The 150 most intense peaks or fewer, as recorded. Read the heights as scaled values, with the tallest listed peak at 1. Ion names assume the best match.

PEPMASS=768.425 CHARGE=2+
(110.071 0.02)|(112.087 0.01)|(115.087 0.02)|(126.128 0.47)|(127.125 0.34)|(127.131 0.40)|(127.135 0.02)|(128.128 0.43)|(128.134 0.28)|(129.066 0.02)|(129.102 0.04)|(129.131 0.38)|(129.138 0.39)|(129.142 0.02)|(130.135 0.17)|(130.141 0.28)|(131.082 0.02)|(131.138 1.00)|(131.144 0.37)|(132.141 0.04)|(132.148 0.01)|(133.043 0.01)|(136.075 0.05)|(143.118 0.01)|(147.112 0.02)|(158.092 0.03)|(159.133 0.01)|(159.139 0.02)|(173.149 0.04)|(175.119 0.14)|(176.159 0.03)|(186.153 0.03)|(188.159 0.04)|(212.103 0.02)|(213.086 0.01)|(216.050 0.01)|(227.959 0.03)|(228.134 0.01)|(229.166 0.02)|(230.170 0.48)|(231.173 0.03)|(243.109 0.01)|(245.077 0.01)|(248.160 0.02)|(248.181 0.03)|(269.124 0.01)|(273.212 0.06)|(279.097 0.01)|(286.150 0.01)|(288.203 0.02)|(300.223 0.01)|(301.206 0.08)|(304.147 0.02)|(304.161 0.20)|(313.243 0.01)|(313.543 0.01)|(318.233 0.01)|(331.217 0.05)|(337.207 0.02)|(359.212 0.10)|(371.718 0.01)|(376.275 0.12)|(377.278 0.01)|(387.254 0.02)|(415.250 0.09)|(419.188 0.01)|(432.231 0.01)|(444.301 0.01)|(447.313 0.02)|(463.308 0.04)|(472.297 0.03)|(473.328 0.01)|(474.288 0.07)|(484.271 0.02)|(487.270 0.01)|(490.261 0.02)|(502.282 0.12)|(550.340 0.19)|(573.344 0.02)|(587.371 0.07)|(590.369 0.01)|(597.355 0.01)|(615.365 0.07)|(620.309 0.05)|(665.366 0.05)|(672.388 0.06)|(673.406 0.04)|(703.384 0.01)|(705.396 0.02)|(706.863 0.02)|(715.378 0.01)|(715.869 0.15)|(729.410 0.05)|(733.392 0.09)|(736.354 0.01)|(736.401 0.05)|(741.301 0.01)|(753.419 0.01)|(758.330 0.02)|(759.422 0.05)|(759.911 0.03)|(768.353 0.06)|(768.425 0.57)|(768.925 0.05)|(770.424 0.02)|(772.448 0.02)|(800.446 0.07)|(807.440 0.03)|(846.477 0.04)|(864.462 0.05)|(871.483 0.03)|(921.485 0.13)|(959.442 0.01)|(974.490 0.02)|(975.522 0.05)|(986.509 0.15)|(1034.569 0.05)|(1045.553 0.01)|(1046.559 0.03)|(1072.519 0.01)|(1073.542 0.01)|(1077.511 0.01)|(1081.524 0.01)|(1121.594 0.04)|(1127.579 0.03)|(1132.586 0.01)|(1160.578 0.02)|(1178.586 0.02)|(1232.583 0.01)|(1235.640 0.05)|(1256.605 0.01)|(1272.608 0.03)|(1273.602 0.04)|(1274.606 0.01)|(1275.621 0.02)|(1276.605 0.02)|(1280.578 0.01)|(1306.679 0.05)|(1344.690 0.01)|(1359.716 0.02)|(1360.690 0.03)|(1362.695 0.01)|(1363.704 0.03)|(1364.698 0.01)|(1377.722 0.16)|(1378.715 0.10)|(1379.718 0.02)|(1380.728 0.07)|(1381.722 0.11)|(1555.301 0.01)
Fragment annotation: y1 376.275, y2 463.308, y3 550.340, y4 665.366, y5 736.401, y6 807.440, y7 864.462, y8 921.485, y9 1034.569, y10 1121.594, y11 1235.640, b1 301.206, b2 415.250, b3 502.282, b4 615.365, b5 672.388, b6 729.410, b7 800.446, b8 871.483, b9 986.509, b10 1073.542, b11 1160.578, b3-H2O 484.271, b4-H2O 597.355, a1 273.212, a2 387.254, a3 474.288, a4 587.371, a7 772.448, a10 1045.553, a11 1132.586, precursor-H2O++ 759.422, precursor-NH3++ 759.911, precursor++ 768.425, int LGG 228.134, tag ion 230.170, reporter 126.128, reporter 127.125, reporter 127.131, reporter 127.135, reporter 128.128, reporter 128.134, reporter 129.131, reporter 129.138, reporter 129.142, reporter 130.135, reporter 130.141, reporter 131.138, reporter 131.144, reporter isotope 132.141, reporter isotope 132.148, tag ion isotope 231.173, y1 isotope 377.278, precursor++ isotope 768.925
Peptide candidates:
1) [+229.1629]-ANSLGGAADSSK[+229.1629], high
Modified residues: a TMT 6/10/11-plex tag on the N-terminus and a TMT 6/10/11-plex tag on K12; Cleavages seen: 11 of 11; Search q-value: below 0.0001; From protein: Short stop, isoform H (shot, A1Z9J3); Neutral mass: 1534.835 Da; Order not fixed by the main ion series: none

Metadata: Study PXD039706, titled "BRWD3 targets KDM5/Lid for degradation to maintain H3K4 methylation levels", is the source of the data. Organism(s): Drosophila melanogaster. Sample details: material: embryos; time: 18-24 h after egg laying; extract: anti-HA immunoprecipitation; mixed conditions: BRWD3-HA IP and Oregon-R control IP, 3 replicates each. Enzyme used for proteolysis: trypsin. How were the spectra acquired? On Orbitrap Fusion, using HCD.